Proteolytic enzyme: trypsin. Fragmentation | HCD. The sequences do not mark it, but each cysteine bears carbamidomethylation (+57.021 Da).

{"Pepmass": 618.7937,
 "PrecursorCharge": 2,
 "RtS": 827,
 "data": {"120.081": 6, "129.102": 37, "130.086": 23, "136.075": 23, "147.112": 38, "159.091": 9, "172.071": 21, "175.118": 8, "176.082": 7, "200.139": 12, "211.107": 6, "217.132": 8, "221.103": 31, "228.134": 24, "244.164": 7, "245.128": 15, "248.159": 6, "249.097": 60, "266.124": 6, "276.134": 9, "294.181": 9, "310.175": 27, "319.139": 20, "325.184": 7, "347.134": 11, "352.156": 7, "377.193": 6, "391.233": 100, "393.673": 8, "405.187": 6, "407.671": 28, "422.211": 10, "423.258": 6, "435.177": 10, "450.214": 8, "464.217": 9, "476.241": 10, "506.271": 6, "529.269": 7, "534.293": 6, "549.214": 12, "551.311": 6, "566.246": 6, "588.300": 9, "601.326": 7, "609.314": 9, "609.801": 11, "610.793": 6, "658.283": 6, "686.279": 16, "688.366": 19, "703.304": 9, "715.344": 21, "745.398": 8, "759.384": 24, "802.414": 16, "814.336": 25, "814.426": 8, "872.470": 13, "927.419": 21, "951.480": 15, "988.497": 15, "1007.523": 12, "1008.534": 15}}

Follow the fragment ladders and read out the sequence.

Precursor neutral mass is 1235.573 Da (m/z 618.7937, charge state 2+).

Start at 19.018 (water plus a proton) and follow the y series from the C-terminus:
y1 147.112: +128.094 = K
y2 310.175: +163.063 = Y
y3 423.258: +113.083 = L/I
y4 551.311: +128.053 = Q
y6 802.414: +251.103 = maybe H + N; order not shown
y7 988.497: +186.083 = W
Gap between the last y ion and the whole peptide (MH+): 248.08 = maybe M(+15.99) + T; order not shown

Starting from a proton (1.007), the b series reads from the N-terminus:
b2 249.097: +248.090 = maybe M(+15.99) + T; order not shown
b3 435.177: +186.080 = W
b4 549.214: +114.037 = N
b5 686.279: +137.065 = H
b6 814.336: +128.057 = Q
b7 927.419: +113.083 = L/I
What remains between the final b ion and the whole peptide (MH+, less water)? 291.15 = maybe K + Y; order not shown

Result: {248.090}WNHQLYK, incomplete where a mass is shown. Mass does not tell L from I, so L stands for either.

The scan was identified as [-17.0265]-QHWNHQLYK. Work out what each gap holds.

248.090 Da is [-17.0265]-QH, whose residues add up to 248.091.
Peptide mass: 1235.584 Da (calculated).

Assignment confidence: 0.90
Annotation:
y1-H2O	129.102
y1-NH3	130.086
immonium Y	136.075
y1	147.112
immonium W	159.091
a2	221.103
b2	249.097
internal HQ	266.124
y2	310.175
b6^2	407.671
y3	423.258
b3	435.177
b7^2	464.217
y4-NH3	534.293
b4	549.214
y4	551.311
internal WNHQ	566.246
a5	658.283
b5	686.279
y6	802.414
b6	814.336
b7	927.419
y7	988.497